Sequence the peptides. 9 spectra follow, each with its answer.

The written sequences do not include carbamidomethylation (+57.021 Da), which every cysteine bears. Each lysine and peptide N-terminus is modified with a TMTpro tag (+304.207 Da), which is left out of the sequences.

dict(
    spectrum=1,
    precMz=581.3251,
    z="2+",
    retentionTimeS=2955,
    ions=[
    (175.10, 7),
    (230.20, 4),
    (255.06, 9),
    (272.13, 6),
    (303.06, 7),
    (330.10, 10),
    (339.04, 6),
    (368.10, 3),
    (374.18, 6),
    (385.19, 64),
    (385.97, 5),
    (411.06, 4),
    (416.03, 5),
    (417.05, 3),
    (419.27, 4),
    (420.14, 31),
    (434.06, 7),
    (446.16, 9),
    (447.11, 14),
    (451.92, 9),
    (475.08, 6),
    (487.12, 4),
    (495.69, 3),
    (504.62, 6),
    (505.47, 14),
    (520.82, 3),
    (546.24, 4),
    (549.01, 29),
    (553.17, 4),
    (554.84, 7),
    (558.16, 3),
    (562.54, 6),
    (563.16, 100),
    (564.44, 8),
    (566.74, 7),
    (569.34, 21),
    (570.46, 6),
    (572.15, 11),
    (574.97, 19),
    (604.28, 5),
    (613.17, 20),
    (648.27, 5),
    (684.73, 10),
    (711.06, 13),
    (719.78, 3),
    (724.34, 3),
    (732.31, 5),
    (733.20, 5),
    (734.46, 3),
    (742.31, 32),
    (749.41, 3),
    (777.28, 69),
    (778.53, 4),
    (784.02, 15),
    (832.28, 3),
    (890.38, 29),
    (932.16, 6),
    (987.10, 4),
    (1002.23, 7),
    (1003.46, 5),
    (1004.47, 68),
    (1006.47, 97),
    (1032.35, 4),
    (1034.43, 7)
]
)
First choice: DEVELPR
Estimated probability: 95%
Molecular formula: C44[13C]7H85N11[15N]2O17
Assigned peaks: 175.10 (y1) | 272.13 (y2) | 385.19 (y3) | 613.17 (y5) | 742.31 (y6) | 420.14 (b1) | 549.01 (b2) | 648.27 (b3) | 777.28 (b4) | 890.38 (b5) | 255.06 (y2-17) | 368.10 (y3-17) | 724.34 (y6-18) | 572.15 (parent-18^2+)

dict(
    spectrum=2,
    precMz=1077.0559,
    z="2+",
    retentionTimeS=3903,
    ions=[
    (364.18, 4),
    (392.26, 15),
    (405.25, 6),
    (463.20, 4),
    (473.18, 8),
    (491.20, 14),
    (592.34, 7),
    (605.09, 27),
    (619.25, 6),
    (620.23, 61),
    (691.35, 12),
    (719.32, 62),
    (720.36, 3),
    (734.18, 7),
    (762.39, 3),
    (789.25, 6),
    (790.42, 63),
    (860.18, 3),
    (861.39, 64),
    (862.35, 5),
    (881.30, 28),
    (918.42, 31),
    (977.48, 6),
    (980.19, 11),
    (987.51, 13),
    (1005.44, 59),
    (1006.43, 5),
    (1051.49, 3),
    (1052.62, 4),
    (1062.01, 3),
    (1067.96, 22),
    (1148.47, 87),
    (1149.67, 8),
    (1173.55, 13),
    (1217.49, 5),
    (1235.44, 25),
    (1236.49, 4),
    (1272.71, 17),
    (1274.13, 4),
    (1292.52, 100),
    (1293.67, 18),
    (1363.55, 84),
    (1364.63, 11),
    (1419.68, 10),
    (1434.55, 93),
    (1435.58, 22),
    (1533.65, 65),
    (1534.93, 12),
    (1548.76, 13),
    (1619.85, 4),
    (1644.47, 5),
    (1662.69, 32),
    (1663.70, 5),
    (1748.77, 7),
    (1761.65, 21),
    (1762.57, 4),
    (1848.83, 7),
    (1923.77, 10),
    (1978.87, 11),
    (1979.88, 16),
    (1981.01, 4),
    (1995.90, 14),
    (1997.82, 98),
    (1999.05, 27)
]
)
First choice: SVEVAAGSPAVFEAETER
Estimated probability: 99%
Molecular formula: C87[13C]7H150N22[15N]2O33
Assigned peaks: 405.25 (y3) | 605.09 (y5) | 734.18 (y6) | 881.30 (y7) | 980.19 (y8) | 1051.49 (y9) | 1148.47 (y10) | 1235.44 (y11) | 1292.52 (y12) | 1363.55 (y13) | 1434.55 (y14) | 1533.65 (y15) | 1662.69 (y16) | 1761.65 (y17) | 392.26 (b1) | 491.20 (b2) | 620.23 (b3) | 719.32 (b4) | 790.42 (b5) | 861.39 (b6) | 918.42 (b7) | 1005.44 (b8) | 1173.55 (b10) | 1272.71 (b11) | 1419.68 (b12) | 1548.76 (b13) | 1619.85 (b14) | 1748.77 (b15) | 1978.87 (b17) | 1217.49 (y11-18) | 473.18 (b2-18) | 987.51 (b8-18) | 364.18 (a1) | 463.20 (a2) | 592.34 (a3) | 691.35 (a4) | 762.39 (a5) | 977.48 (a8) | 1067.96 (parent-18^2+) | 720.36 (b4 M+1) | 862.35 (b6 M+1) | 1006.43 (b8 M+1) | 1149.67 (y10 M+1) | 1236.49 (y11 M+1) | 1293.67 (y12 M+1) | 1364.63 (y13 M+1) | 1435.58 (y14 M+1) | 1663.70 (y16 M+1) | 1762.57 (y17 M+1) | 1979.88 (b17 M+1)

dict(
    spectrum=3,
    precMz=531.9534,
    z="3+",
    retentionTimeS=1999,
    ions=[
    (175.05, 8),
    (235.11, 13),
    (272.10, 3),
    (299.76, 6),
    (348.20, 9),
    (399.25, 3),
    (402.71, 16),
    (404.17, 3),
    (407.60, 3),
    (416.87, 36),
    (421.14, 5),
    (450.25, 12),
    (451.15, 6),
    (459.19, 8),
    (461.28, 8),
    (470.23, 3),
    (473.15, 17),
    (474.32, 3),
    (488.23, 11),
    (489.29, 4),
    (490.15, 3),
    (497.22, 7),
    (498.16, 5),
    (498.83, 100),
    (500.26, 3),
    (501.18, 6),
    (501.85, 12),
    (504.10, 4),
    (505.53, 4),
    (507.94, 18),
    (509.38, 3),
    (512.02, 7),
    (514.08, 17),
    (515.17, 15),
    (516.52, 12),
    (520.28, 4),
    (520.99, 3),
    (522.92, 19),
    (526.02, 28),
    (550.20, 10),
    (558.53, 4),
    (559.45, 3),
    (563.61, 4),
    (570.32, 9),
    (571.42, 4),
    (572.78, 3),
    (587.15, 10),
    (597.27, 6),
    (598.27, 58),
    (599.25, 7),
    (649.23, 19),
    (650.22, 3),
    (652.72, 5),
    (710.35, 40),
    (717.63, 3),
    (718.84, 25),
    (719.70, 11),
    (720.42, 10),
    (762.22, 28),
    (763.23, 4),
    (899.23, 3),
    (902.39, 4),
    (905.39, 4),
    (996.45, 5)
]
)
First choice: GVHPHIVEMDR
Estimated probability: 99%
Molecular formula: C63[13C]7H113N19[15N]2O19S
Assigned peaks: 175.05 (y1) | 421.14 (y3) | 550.20 (y4) | 649.23 (y5) | 762.22 (y6) | 899.23 (y7) | 450.25 (y7^2+) | 996.45 (y8) | 498.83 (y8^2+) | 461.28 (b2) | 598.27 (b3) | 348.20 (b4^2+) | 416.87 (b5^2+) | 473.15 (b6^2+) | 522.92 (b7^2+) | 587.15 (b8^2+) | 652.72 (b9^2+) | 710.35 (b10^2+) | 272.10 (y2-18) | 404.17 (y3-17) | 570.32 (a3) | 526.02 (parent-18^3+) | 599.25 (b3 M+1) | 650.22 (y5 M+1) | 763.23 (y6 M+1)

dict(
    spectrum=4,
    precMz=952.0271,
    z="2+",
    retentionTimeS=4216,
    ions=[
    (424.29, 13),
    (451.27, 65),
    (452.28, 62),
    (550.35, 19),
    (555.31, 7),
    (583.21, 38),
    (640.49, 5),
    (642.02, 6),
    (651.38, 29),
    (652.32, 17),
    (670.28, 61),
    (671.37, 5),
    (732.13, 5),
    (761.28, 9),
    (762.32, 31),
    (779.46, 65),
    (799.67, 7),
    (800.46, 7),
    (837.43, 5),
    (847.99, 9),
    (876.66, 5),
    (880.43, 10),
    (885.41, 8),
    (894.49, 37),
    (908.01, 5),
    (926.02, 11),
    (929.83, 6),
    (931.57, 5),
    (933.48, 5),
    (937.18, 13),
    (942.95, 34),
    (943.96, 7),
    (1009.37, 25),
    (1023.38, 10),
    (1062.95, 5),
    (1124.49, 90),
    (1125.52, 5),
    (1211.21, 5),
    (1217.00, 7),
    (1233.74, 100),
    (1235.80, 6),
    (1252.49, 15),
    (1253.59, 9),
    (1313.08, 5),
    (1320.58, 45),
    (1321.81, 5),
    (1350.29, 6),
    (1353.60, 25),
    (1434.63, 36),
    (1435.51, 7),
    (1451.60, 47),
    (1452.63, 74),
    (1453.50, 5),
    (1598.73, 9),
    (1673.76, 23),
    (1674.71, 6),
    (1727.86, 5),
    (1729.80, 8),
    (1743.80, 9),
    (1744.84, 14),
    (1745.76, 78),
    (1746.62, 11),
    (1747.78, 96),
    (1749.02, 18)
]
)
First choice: FMSPLEDQTVK
Estimated probability: 99%
Molecular formula: C73[13C]14H141N15[15N]4O25S
Assigned peaks: 451.27 (y1) | 550.35 (y2) | 651.38 (y3) | 779.46 (y4) | 894.49 (y5) | 1023.38 (y6) | 1233.74 (y8) | 1320.58 (y9) | 1451.60 (y10) | 583.21 (b2) | 670.28 (b3) | 880.43 (b5) | 1009.37 (b6) | 1124.49 (b7) | 1252.49 (b8) | 1353.60 (b9) | 1452.63 (b10) | 424.29 (a1) | 555.31 (a2) | 1434.63 (b10-18 or y10-17) | 942.95 (parent-18^2+) | 671.37 (b3 M+1) | 1125.52 (b7 M+1) | 1253.59 (b8 M+1) | 1453.50 (b10 M+1)

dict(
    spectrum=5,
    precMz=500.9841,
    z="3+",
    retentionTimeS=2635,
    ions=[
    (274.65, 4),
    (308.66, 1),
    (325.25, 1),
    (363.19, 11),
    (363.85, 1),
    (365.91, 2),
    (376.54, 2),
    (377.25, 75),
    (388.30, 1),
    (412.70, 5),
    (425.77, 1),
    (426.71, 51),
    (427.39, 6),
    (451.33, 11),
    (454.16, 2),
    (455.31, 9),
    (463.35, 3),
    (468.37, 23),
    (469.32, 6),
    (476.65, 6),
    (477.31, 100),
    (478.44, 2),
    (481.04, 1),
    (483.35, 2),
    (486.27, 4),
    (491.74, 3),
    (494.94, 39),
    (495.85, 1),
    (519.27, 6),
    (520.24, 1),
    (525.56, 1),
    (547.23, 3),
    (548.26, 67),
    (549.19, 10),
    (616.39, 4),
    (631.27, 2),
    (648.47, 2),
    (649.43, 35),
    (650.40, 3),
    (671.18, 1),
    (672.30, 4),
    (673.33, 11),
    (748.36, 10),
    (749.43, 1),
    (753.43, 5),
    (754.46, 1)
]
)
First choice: TLPHVTPK
Estimated probability: 99%
Molecular formula: C57[13C]14H119N13[15N]4O17
Assigned peaks: 451.33 (y1) | 274.65 (y2^2+) | 649.43 (y3) | 748.36 (y4) | 491.74 (y6^2+) | 519.27 (b2) | 616.39 (b3) | 753.43 (b4) | 377.25 (b4^2+) | 426.71 (b5^2+) | 477.31 (b6^2+) | 468.37 (b6-18^2+) | 548.26 (y2 or y7^2+) | 494.94 (parent-18^3+) | 520.24 (b2 M+1) | 650.40 (y3 M+1) | 749.43 (y4 M+1) | 754.46 (b4 M+1)

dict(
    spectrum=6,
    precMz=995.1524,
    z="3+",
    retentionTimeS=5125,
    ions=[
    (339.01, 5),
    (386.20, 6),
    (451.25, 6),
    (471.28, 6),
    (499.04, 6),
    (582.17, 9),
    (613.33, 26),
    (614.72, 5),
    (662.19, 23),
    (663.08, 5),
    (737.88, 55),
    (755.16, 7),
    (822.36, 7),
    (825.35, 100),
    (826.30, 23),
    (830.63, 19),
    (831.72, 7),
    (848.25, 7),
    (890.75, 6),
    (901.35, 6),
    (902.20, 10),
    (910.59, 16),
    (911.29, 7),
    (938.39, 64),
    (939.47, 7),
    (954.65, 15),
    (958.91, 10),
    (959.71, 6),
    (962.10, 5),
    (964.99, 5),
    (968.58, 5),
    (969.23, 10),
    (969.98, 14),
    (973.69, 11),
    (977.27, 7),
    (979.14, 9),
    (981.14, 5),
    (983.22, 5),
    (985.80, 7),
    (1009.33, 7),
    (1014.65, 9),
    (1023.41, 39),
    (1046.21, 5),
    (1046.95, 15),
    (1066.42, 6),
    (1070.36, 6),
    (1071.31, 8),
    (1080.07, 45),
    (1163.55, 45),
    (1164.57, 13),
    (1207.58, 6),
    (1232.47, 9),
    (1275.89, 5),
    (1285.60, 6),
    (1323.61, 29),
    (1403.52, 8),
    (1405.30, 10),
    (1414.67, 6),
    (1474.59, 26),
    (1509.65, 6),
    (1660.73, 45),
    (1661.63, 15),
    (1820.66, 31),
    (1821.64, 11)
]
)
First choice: AYWTGYGEGNAWCPGALPDPEIVR
Estimated probability: 99%
Molecular formula: C130[13C]7H196N32[15N]2O39S
Assigned peaks: 613.33 (y5) | 825.35 (y7) | 938.39 (y8) | 1066.42 (y10) | 1163.55 (y11) | 582.17 (y11^2+) | 1323.61 (y12) | 662.19 (y12^2+) | 1509.65 (y13) | 755.16 (y13^2+) | 969.23 (y18^2+) | 1232.47 (b8) | 1403.52 (b10) | 1474.59 (b11) | 737.88 (b11^2+) | 1660.73 (b12) | 830.63 (b12^2+) | 1820.66 (b13) | 910.59 (b13^2+) | 1023.41 (b16^2+) | 1080.07 (b17^2+) | 1405.30 (b23^2+) | 1070.36 (y20-18^2+) | 979.14 (b15-18^2+) | 1014.65 (b16-18^2+) | 939.47 (y8 M+1) | 1164.57 (y11 M+1) | 1661.63 (b12 M+1) | 1821.64 (b13 M+1)

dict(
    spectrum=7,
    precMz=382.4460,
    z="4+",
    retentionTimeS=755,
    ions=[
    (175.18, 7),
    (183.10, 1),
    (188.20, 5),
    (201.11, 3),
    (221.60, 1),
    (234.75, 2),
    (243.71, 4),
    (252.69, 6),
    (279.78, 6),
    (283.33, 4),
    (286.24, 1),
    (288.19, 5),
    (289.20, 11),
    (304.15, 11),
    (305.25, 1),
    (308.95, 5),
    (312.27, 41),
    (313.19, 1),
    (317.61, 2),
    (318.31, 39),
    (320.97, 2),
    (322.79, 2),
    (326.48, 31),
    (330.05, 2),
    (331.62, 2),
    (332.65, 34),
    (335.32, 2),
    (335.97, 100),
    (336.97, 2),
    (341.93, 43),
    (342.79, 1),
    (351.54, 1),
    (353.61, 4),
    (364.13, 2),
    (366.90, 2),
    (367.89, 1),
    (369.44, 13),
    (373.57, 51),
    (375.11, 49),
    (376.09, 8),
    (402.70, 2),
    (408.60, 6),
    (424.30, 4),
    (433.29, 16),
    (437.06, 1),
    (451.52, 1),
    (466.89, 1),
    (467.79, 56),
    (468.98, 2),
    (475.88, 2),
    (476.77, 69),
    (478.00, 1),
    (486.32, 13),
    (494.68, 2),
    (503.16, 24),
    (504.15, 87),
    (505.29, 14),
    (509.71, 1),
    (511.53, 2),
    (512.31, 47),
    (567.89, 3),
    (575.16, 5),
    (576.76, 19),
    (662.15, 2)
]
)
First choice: HAHSQSAEAER
Estimated probability: 99%
Molecular formula: C56[13C]7H100N20[15N]2O22
Assigned peaks: 175.18 (y1) | 304.15 (y2) | 375.11 (y3) | 504.15 (y4) | 575.16 (y5) | 288.19 (y5^2+) | 331.62 (y6^2+) | 369.44 (b4^2+) | 433.29 (b5^2+) | 289.20 (b5^3+) | 476.77 (b6^2+) | 318.31 (b6^3+) | 512.31 (b7^2+) | 341.93 (b7^3+) | 576.76 (b8^2+) | 486.32 (y4-18) | 503.16 (b7-18^2+) | 376.09 (y3 M+1) | 505.29 (y4 M+1)

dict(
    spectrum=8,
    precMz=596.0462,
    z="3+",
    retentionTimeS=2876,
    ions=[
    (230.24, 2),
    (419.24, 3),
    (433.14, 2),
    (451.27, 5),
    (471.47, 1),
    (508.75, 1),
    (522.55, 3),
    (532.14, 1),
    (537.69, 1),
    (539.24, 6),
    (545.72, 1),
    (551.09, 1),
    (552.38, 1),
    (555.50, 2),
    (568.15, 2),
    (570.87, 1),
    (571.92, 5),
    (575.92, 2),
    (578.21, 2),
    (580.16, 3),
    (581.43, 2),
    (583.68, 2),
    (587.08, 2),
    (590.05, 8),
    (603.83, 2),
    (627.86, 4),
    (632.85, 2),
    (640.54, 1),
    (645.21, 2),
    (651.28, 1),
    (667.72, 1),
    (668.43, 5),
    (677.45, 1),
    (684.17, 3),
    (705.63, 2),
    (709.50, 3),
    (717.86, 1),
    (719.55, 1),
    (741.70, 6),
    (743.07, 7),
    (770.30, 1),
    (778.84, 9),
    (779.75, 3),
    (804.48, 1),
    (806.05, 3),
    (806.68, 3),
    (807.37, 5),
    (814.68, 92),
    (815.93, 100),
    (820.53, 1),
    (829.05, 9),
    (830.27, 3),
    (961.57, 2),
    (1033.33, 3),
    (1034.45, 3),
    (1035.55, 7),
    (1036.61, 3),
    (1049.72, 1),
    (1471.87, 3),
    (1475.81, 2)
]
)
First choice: NLLKEEK
Estimated probability: 90%
Molecular formula: C62[13C]21H143N13[15N]6O22
Assigned peaks: 451.27 (y1) | 580.16 (y2) | 709.50 (y3) | 627.86 (y5^2+) | 419.24 (b1) | 539.24 (b4^2+) | 668.43 (b6^2+) | 433.14 (y1-18) | 590.05 (parent-18^3+)

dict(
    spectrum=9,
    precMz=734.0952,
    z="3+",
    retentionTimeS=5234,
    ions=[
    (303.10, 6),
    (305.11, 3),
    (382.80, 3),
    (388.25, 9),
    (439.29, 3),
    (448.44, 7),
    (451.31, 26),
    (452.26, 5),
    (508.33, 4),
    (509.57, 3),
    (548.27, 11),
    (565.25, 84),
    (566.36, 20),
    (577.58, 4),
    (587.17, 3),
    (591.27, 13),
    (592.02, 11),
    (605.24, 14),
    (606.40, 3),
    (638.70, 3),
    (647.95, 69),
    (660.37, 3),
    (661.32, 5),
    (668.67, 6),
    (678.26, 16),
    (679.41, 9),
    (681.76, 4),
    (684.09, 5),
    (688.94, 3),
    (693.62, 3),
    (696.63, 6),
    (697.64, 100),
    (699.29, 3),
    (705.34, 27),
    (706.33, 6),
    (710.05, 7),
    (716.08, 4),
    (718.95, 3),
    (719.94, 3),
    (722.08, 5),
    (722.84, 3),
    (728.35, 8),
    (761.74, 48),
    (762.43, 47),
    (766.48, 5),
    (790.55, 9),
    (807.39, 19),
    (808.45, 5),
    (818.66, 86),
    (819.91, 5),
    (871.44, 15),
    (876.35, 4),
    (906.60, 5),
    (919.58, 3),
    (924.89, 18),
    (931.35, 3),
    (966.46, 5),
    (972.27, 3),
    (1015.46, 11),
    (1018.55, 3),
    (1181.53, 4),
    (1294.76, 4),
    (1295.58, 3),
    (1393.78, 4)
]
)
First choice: SSLLPTDYLVEINK
Estimated probability: 99%
Molecular formula: C88[13C]14H168N18[15N]4O30
Assigned peaks: 451.31 (y1) | 565.25 (y2) | 678.26 (y3) | 807.39 (y4) | 906.60 (y5) | 592.02 (y7^2+) | 705.34 (b4) | 1018.55 (b7) | 1181.53 (b8) | 591.27 (b8^2+) | 1294.76 (b9) | 647.95 (b9^2+) | 1393.78 (b10) | 697.64 (b10^2+) | 761.74 (b11^2+) | 818.66 (b12^2+) | 548.27 (y2-17) | 660.37 (y3-18) | 661.32 (y3-17) | 452.26 (y1 M+1) | 566.36 (y2 M+1) | 679.41 (y3 M+1) | 706.33 (b4 M+1) | 808.45 (y4 M+1) | 1295.58 (b9 M+1)

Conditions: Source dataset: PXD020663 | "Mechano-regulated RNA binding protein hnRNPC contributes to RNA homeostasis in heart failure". The biological source of the sample is Homo sapiens. The study asks how extracellular matrix remodelling in heart failure changes the RNA-binding protein hnRNPC, its localisation to the sarcomeric Z-disk, and alternative splicing. The proteomics part uses hnRNPC immunoprecipitation and TMT-labelled quantitative proteomics. Digest: trypsin. Instrument and fragmentation method: Orbitrap Fusion Lumos, CID. Fragment masses are of low resolution, good to about 0.5 m/z.